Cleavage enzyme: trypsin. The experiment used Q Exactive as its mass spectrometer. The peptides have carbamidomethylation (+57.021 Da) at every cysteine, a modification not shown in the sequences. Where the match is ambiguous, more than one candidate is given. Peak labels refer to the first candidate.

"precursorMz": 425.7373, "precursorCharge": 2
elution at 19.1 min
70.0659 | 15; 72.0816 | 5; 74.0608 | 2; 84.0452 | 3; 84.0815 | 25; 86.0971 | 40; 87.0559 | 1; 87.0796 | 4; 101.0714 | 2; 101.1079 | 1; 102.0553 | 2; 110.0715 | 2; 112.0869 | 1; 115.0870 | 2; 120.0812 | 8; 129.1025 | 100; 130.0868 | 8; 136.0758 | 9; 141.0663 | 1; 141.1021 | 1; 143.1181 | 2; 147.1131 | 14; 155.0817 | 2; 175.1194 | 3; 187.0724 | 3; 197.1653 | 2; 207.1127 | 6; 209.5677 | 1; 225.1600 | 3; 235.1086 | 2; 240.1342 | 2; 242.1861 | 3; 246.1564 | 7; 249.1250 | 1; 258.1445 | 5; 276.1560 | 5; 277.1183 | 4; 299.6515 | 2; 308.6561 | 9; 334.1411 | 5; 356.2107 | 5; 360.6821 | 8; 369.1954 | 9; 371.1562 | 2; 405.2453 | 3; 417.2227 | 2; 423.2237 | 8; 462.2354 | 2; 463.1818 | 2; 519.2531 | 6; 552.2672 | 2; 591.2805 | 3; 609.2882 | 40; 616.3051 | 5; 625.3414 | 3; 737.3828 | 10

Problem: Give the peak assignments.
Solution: y1 = 147.11; y2 = 276.16; y3 = 423.22; y4 = 552.27; y5 = 609.29; y6 = 737.38; y6^2 = 369.20; b2 = 242.19; y1-H2O = 129.10; y1-NH3 = 130.09; y2-H2O = 258.14; y5-H2O = 591.28; y6-NH3^2 = 360.68; b2-NH3 = 225.16; p-NH3^2 = 417.22; internal GEF = 334.14; internal KGEF = 462.24; internal GEFE = 463.18; imm(E-H2O) = 84.05; imm(K-NH3) = 84.08; imm(L/I) = 86.10; imm(K) = 101.11; imm(E) = 102.06; imm(F) = 120.08

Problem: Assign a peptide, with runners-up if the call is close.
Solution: LKGEFEK
Match probability: 0.99

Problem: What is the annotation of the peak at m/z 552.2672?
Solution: m/z 552.2672 = y4; the last 4 residues (EFEK), charge 1+.

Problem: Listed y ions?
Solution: y1, y2, y3, y4, y5 and y6.